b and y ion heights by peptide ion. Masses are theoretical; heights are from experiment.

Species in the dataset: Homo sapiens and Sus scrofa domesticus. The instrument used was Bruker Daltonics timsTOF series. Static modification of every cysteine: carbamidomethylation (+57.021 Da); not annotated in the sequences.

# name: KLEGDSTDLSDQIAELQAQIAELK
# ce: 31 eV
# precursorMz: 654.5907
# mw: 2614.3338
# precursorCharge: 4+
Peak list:
  260.197,719 [y2]
  371.229,640 [b3]
  389.239,526 [y3]
  450.761,1000 [y8++]
  460.277,991 [y4]
  543.277,562 [b5]
  573.361,553 [y5]
  630.309,140 [b6]
  645.296,570 [b12++]
  701.419,447 [y6]
  701.838,860 [b13++]
  731.357,597 [b7]
  737.357,842 [b14++]
  772.456,754 [y7]
  785.428,324 [y14++]
  801.878,491 [b15++]
  846.384,912 [b8]
  885.486,79 [y16++]
  900.515,886 [y8]
  959.468,175 [b9]
  1013.599,737 [y9]
  1046.500,368 [b10]
  1142.642,553 [y10]
  1161.527,518 [b11]
  1289.586,368 [b12]
END

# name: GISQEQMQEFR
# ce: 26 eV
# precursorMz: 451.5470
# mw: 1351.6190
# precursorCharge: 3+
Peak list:
  322.187,612 [y2]
  451.230,1000 [y3]
  515.246,349 [b5]
  579.289,388 [y4]
  710.329,855 [y5]
  838.388,770 [y6]
  967.430,296 [y7]
END

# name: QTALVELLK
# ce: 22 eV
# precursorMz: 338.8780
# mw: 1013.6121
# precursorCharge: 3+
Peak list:
  230.114,659 [b2]
  260.197,854 [y2]
  301.151,1000 [b3]
  373.281,384 [y3]
  414.235,780 [b4]
  502.324,463 [y4]
  513.303,366 [b5]
  601.392,274 [y5]
  642.346,573 [b6]
END

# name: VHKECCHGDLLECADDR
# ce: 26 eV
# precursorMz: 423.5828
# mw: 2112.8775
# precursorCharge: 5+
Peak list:
  237.135,187 [b2]
  290.146,630 [y2]
  365.230,402 [b3]
  405.173,461 [y3]
  476.210,516 [y4]
  494.272,292 [b4]
  562.224,1000 [b9++]
  618.766,210 [b10++]
  636.241,379 [y5]
  675.308,749 [b11++]
  814.333,393 [b6]
  1236.525,132 [b10]
END

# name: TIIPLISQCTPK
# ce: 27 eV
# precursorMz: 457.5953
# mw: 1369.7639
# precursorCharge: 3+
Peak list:
  328.223,684 [b3]
  345.213,842 [y3]
  425.276,442 [b4]
  505.244,874 [y4]
  522.281,979 [y9++]
  538.360,705 [b5]
  633.302,558 [y5]
  651.444,105 [b6]
  720.334,1000 [y6]
  833.419,284 [y7]
END